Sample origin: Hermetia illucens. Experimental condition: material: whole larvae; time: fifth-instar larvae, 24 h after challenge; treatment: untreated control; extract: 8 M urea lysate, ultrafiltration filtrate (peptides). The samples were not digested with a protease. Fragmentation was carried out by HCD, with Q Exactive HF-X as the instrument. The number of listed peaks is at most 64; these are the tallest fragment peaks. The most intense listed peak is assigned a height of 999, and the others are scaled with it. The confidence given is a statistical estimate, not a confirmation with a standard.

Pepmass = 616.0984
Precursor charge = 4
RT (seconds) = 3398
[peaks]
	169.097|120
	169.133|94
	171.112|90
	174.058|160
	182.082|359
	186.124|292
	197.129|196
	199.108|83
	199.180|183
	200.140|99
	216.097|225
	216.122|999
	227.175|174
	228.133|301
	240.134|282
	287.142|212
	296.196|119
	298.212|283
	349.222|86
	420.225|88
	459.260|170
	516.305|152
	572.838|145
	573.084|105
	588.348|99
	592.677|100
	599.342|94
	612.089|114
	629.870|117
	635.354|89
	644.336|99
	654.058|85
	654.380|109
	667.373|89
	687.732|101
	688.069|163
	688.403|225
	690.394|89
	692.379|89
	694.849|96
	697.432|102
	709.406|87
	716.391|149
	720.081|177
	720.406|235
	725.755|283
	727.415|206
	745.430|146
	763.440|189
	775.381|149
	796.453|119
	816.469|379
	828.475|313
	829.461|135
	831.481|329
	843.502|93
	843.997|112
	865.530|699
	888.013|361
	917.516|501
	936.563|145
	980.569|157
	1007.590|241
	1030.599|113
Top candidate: (ac)-MINTGKLAGRTVFITGASRGIGKA - fairly high
Chemical formula: C107H185N33O31S
Calculated monoisotopic mass: 2460.3635 Da
Explained intensity: 37%
Backbone bonds with an ion: 10 of 23
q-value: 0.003
From protein: Hydroxysteroid dehydrogenase-like protein 2 (HERILL_LOCUS2475, A0A7R8UEK1)
Position in protein: 1-24
Taxon: Hermetia illucens
Order not fixed by the main ion series: G5-K6, A8-F13, G16-A17, S18-A24
Interpreted peaks: [(174.06, "b1"), (200.14, "y2-H2O"), (216.10, "GAS internal"), (228.13, "GIG internal"), (287.14, "b2"), (459.26, "y10^2"), (572.84, "y23^4"), (573.08, "y23^4 13C"), (629.87, "y13-H2O^2"), (654.06, "y20^3"), (687.73, "y21^3"), (688.07, "y21^3 13C"), (688.40, "y7"), (716.39, "b13^2"), (725.76, "y22^3"), (763.44, "y23^3"), (816.47, "y9"), (831.48, "y17^2"), (888.01, "y18^2"), (917.52, "y10"), (980.57, "y20^2"), (1030.60, "y11")]